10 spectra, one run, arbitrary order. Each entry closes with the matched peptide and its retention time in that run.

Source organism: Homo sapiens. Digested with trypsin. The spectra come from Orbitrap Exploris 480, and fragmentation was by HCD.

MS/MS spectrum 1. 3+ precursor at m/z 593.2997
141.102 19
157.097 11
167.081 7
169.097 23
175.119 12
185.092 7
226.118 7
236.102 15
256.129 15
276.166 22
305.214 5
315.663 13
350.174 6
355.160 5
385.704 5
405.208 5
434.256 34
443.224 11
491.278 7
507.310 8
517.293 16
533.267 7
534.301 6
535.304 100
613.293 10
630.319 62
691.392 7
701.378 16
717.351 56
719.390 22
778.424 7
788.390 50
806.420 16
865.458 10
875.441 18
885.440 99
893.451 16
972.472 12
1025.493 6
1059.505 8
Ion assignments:
ion	m/z
b2	535.304
y8	885.440
y5	630.319
y6	717.351
y7	788.390
b1	434.256
internal PA	169.097
y2	276.166
b4	719.390
internal PA-CO	141.102
b6-H2O	875.441
b4-H2O	701.378
b6	893.451
b2-H2O	517.293
b5	806.420
internal SPA	256.129
y5(2+)	315.663
y1	175.119
y9	972.472
y8(2+)	443.224
internal PS-CO	157.097
y5-NH3	613.293
a6	865.458
y10	1059.505
a2	507.310
internal PQ	226.118
internal PS	185.092
a5	778.424
internal PS-H2O	167.081
y4	533.267
a4	691.392
y6-H2O(2+)	350.174
internal PQE	355.160
cleaved tag	305.214
y3	405.208
Best match: (tmtpro)-ETPSSSPASPQETR, 99%
Retention time: 28.9 min

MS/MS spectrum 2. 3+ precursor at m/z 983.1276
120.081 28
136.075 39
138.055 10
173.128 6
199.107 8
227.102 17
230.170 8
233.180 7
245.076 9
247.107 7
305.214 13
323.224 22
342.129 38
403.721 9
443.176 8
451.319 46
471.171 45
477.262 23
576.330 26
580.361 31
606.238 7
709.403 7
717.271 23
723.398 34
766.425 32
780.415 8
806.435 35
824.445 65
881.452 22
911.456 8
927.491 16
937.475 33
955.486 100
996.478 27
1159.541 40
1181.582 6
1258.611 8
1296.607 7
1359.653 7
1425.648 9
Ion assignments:
ion	m/z
b6	955.486
b5	824.445
y1	451.319
internal PEDE	471.171
y7	1159.541
immonium Y	136.075
internal PED	342.129
b5-H2O	806.435
b4	723.398
b6-H2O	937.475
y4	766.425
y2	580.361
immonium F	120.081
y6	996.478
b3	576.330
b2	477.262
y5	881.452
internal PE	227.102
a6	927.491
cleaved tag	305.214
b10	1425.648
internal ED	245.076
internal PE-CO	199.107
y8	1258.611
y9	1359.653
y3	709.403
b9	1296.607
b8	1181.582
Best match: (tmtpro)-GDVFTMPEDEYTVYDDGEEK(tmtpro), 99%
Retention time: 105.8 min

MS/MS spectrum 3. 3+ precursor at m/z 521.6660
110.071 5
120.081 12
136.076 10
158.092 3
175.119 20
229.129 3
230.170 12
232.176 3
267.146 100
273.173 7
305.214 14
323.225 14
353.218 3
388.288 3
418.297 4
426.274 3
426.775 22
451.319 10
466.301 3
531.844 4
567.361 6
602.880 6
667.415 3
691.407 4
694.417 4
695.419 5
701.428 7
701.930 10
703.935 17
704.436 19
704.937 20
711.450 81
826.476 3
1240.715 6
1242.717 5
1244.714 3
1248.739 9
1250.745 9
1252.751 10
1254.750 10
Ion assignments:
ion	m/z
y7	711.450
b2(2+)	426.775
y1	175.119
cleaved tag	305.214
b6(2+)	602.880
b5(2+)	567.361
b4(2+)	531.844
y7-NH3	694.417
y8	826.476
y1-NH3	158.092
internal PLAA	353.218
internal PLAAL	466.301
y2-NH3	229.129
Best match: (tmtpro)-K(tmtpro)DPLAALAR, 99%
Retention time: 67.2 min

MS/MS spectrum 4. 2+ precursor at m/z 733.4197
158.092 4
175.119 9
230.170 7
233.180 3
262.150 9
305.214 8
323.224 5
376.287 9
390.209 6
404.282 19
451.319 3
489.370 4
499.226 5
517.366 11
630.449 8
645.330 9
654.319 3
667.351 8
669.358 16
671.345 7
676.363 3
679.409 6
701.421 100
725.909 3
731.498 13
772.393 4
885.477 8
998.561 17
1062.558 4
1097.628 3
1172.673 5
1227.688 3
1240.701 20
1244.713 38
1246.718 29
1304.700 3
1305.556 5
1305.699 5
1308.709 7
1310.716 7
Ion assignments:
ion	m/z
precursor-CH4SO(2+)	701.421
b1	404.282
y10-CH4SO	998.561
b4	731.498
b2	517.366
y1	175.119
y2	262.150
a1	376.287
b3	630.449
cleaved tag	305.214
y9-CH4SO	885.477
y7-CH4SO	671.345
y4	390.209
a2	489.370
y10	1062.558
y8-CH4SO	772.393
y1-NH3	158.092
Best match: (tmtpro)-VILTPM(ox)TAGSR, 99%
Retention time: 61.5 min

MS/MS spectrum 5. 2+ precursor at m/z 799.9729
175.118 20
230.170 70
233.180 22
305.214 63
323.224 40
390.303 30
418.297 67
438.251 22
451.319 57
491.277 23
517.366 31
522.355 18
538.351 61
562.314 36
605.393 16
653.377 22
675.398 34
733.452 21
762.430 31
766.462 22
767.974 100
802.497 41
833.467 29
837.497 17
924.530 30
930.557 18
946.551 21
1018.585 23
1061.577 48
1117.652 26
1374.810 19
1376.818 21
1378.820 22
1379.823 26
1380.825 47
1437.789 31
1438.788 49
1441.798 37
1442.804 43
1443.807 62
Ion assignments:
ion	m/z
precursor-CH4SO(2+)	767.974
b1	418.297
cleaved tag	305.214
y1	451.319
b5	802.497
b2	517.366
a1	390.303
y8-CH4SO	1117.652
y7-CH4SO	1018.585
y4-CH4SO	733.452
y2	522.355
b6	930.557
y3-CH4SO	605.393
Best match: (tmtpro)-IVGLDQM(ox)AK(tmtpro), 99%
Retention time: 69.3 min

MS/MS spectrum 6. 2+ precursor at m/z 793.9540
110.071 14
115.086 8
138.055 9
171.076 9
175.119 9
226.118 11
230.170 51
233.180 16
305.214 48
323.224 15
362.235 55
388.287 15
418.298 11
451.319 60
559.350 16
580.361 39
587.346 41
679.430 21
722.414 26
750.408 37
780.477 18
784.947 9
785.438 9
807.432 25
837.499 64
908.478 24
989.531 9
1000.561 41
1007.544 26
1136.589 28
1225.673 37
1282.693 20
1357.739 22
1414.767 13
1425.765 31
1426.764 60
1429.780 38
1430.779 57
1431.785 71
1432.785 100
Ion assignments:
ion	m/z
y5	837.499
y1	451.319
b1	362.235
cleaved tag	305.214
y6	1000.561
b3	587.346
y2	580.361
b4	750.408
y8	1225.673
b8	1136.589
b7	1007.544
a4	722.414
b5	807.432
b6	908.478
y3	679.430
y4	780.477
a3	559.350
internal PQ	226.118
b7-H2O	989.531
precursor-H2O(2+)	784.947
precursor-NH3(2+)	785.438
Best match: (tmtpro)-GPQYGTVEK(tmtpro), 99%
Retention time: 48.4 min

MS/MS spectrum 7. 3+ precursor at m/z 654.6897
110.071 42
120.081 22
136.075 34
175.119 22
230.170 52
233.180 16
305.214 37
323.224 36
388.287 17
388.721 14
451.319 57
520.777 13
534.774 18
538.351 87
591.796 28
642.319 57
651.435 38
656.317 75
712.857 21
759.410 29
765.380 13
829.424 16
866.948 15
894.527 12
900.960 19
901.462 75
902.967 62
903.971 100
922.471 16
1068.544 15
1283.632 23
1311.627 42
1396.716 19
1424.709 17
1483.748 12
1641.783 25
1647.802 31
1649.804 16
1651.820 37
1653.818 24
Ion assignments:
ion	m/z
y2	538.351
b7(2+)	656.317
y1	451.319
b7	1311.627
y3	651.435
cleaved tag	305.214
immonium Y	136.075
b3-NH3	759.410
b6(2+)	591.796
a7	1283.632
b8(2+)	712.857
a8	1396.716
b5(2+)	534.774
b8	1424.709
b4-NH3	922.471
b5	1068.544
b3(2+)	388.721
y5	894.527
y9-H2O	1483.748
Best match: (tmtpro)-RWEYENELSK(tmtpro), 99%
Retention time: 59.8 min

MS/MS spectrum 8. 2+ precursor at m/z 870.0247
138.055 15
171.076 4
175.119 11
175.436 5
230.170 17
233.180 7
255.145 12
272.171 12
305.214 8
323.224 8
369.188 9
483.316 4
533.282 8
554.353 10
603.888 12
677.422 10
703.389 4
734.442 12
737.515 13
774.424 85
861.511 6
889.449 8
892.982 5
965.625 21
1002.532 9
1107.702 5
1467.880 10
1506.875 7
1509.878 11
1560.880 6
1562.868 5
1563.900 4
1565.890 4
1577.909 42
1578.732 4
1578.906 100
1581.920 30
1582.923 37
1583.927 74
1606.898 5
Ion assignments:
ion	m/z
y7	774.424
b3	965.625
b1	737.515
y2	272.171
b8(2+)	734.442
b6(2+)	603.888
y2-NH3	255.145
y1	175.119
b7(2+)	677.422
b8	1467.880
b5(2+)	554.353
y9	1002.532
y3-NH3	369.188
y8	889.449
cleaved tag	305.214
y4	533.282
precursor-NH3(2+)	861.511
b5	1107.702
y6	703.389
Best match: (tmtpro)-K(tmtpro)IDAAVFNPR, 99%
Retention time: 64.0 min

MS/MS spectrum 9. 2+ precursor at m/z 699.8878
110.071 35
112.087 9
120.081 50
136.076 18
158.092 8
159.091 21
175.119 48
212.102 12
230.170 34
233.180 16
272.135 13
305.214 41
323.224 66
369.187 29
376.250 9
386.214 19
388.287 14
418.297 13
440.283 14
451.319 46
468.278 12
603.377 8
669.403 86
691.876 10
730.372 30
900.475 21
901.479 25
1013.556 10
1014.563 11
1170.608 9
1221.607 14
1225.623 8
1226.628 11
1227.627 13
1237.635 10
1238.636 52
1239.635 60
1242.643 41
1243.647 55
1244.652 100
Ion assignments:
ion	m/z
y6	669.403
immonium F	120.081
y1	175.119
cleaved tag	305.214
b3	730.372
y3-NH3	369.187
b5	900.475
y3	386.214
immonium Y	136.076
a1	440.283
y2-NH3	272.135
b1	468.278
b6+i	1014.563
b6	1013.556
immonium R-NH3	112.087
y1-NH3	158.092
Best match: (tmtpro)-YFDLGLPNR, 99%
Retention time: 86.6 min

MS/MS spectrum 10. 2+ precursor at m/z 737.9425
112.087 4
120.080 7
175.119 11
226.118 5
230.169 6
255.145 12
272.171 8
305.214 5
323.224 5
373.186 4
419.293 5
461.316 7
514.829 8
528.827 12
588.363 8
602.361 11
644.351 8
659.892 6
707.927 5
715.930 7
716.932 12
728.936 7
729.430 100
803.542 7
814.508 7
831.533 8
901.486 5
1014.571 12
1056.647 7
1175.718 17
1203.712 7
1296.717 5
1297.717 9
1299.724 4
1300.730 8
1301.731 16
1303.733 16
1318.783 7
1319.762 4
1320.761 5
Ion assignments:
ion	m/z
precursor-NH3(2+)	729.430
a8	1175.718
b7(2+)	528.827
y9	1014.571
y2-NH3	255.145
b8(2+)	602.361
y1	175.119
y2	272.171
b5	831.533
y5	644.351
a5	803.542
b7	1056.647
b1	461.316
precursor-H2O(2+)	728.936
immonium F	120.080
b5-NH3	814.508
b8	1203.712
y8	901.486
cleaved tag	305.214
internal PQ	226.118
immonium R-NH3	112.087
internal PQF	373.186
Best match: (tmtpro)-RLGTVPQFPR, 99%
Retention time: 57.1 min